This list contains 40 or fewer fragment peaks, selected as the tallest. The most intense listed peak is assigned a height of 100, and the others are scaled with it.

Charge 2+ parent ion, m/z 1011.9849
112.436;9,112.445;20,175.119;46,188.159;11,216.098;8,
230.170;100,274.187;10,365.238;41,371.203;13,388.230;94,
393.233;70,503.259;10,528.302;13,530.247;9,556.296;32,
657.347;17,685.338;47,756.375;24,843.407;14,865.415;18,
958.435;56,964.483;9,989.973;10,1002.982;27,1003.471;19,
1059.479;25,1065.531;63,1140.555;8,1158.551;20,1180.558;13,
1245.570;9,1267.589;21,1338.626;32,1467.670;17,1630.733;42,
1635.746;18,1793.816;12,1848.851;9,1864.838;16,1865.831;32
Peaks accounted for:
  175.119 y_1
  274.187 y_2
  388.230 y_3
  503.259 y_4
  865.415 y_7
  964.483 y_8
  1065.531 y_9
  1180.558 y_10
  1267.589 y_11
  1338.626 y_12
  1467.670 y_13
  1630.733 y_14
  393.233 b_1
  556.296 b_2
  685.338 b_3
  756.375 b_4
  843.407 b_5
  958.435 b_6
  1059.479 b_7
  1158.551 b_8
  1245.570 b_9
  1635.746 b_12
  1848.851 b_14
  371.203 y_3-NH3
  365.238 a_1
  528.302 a_2
  657.347 a_3
  1002.982 prec-H2O++
  1003.471 prec-NH3++
  216.098 internal-SQ
  230.170 whole tag
Likeliest peptide: [+229.1629]-YYEASDTVSQFDNVR, confident
Share of listed intensity explained: 88%
Backbone bonds with an ion: 13 of 14
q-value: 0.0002
Protein match: SWI/SNF related BAF chromatin remodeling complex subunit C2 (SMARCC2, A0A8V1A2V3)
Neutral mass: 2021.955 Da

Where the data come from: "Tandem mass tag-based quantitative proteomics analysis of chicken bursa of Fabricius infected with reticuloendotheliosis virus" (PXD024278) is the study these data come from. The sample material stems from Gallus gallus. Experimental condition: strain: specific-pathogen-free chicken; material: bursa of Fabricius; fraction: 5. Digestion: trypsin. Spectra from Q Exactive Plus, fragmentation method HCD.